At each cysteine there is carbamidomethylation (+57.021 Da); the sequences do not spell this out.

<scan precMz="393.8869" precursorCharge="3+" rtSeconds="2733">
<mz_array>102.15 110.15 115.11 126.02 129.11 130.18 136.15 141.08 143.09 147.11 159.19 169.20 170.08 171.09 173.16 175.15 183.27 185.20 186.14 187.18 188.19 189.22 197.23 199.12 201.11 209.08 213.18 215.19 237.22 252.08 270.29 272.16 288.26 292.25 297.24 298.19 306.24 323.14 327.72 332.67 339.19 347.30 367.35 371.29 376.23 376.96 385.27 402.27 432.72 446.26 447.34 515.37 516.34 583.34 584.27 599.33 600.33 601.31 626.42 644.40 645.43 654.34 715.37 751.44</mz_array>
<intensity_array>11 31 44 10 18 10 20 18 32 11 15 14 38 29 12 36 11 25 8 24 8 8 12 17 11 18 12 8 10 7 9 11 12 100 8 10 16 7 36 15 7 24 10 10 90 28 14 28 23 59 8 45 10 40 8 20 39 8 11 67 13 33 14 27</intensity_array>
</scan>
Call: ESVLPAHVTAR
Probability correct: 99%
Could also be: nothing close
Mods: none
Elemental formula: C51H86N16O16
Mass error: -1.6 ppm
Explained intensity: 40%
Neutral mass: 1178.639 Da
Annotated peaks: 292.25 y5++; 376.23 y7++; 446.26 y4+; 583.34 y5+; 327.72 y6++; 175.15 y1+; 654.34 y6+; 110.15 immonium H; 751.44 y7+; 347.30 y3+; 432.72 y8++; 199.12 b2-H2O+; 102.15 a1+; 298.19 b3-H2O+; 447.34 y4+ isotope; 584.27 y5+ isotope

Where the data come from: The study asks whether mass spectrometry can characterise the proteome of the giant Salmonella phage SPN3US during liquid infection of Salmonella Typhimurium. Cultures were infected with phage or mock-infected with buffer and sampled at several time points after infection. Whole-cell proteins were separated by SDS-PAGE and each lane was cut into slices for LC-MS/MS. Experimental condition: organism: Salmonella enterica serovar Typhimurium; material: cells; medium: M9CA medium with glucose. Protein digestion was performed with trypsin. Measurements were performed with Orbitrap Fusion Lumos as the instrument. Fragment m/z values are accurate only to about 0.5.